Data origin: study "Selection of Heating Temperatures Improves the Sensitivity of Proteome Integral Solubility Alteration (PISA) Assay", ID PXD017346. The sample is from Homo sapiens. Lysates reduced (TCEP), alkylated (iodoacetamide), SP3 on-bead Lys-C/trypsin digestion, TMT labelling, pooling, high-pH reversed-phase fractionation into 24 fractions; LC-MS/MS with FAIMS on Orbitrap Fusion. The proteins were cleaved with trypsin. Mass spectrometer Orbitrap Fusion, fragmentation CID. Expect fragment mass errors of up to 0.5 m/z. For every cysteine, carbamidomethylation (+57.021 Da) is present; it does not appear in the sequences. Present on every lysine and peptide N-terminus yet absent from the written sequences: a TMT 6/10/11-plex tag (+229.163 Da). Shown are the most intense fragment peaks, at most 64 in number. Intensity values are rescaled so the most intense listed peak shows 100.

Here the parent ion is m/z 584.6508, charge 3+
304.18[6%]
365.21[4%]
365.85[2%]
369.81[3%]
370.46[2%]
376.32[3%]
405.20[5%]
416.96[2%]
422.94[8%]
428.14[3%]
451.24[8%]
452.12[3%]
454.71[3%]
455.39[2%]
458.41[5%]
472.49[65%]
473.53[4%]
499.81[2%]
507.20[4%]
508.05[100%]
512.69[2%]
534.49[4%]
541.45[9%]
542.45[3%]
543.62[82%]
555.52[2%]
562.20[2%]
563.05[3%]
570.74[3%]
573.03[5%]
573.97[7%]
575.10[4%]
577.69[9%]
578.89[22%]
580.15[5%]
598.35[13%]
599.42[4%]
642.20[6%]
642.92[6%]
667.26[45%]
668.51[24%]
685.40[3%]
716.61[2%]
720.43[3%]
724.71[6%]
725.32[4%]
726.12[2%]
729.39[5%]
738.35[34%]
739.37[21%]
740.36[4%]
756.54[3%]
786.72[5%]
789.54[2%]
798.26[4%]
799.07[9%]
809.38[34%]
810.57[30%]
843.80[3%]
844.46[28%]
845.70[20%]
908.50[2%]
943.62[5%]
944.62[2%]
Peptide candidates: no peptide assigned
Neutral mass: 1750.931 Da